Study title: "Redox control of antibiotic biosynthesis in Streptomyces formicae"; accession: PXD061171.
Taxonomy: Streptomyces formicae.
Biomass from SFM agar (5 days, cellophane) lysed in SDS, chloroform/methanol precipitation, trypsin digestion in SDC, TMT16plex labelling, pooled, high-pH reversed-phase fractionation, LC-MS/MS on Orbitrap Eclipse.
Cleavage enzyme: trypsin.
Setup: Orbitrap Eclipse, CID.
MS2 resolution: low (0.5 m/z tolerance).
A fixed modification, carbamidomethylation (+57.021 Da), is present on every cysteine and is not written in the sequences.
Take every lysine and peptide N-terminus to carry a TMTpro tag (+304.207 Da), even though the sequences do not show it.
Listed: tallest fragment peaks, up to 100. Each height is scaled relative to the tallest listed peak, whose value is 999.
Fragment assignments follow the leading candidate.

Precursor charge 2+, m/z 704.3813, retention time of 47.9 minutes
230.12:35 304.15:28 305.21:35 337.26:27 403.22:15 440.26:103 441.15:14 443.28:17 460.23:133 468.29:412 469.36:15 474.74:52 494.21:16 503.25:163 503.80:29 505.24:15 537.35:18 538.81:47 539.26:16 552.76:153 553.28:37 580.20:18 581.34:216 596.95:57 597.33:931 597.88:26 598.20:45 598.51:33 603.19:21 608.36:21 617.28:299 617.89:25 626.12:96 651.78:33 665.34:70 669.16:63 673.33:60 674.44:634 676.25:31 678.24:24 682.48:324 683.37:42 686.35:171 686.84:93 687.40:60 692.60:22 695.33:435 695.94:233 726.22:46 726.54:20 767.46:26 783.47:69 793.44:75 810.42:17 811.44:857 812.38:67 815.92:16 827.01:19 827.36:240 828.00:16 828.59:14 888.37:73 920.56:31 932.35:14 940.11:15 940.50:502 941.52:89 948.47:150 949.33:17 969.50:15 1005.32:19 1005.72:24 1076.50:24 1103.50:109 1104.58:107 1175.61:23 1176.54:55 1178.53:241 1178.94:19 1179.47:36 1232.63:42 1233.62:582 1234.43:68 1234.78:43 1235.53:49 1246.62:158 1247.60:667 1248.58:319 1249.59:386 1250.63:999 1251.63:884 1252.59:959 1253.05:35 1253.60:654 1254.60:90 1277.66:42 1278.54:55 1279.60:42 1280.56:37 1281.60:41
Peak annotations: 304.15 (y2); 403.22 (y3); 460.23 (y4); 597.33 (y5); 827.36 (y7); 940.50 (y8); 468.29 (b1); 581.34 (b2); 682.48 (b3); 811.44 (b4); 948.47 (b5); 503.25 (b6 2+); 552.76 (b7 2+); 1233.62 (b8); 617.28 (b8 2+); 793.44 (b4-H2O); 440.26 (a1); 553.28 (a2); 783.47 (a4); 695.33 (parent-H2O 2+); 469.36 (b1 isotope); 683.37 (b3 isotope); 812.38 (b4 isotope); 941.52 (y8 isotope); 949.33 (b5 isotope); 1234.43 (b8 isotope)
Candidate peptides:
  YLTEHGVER | 0.99
Formula: C56[13C]7H99N15[15N]2O19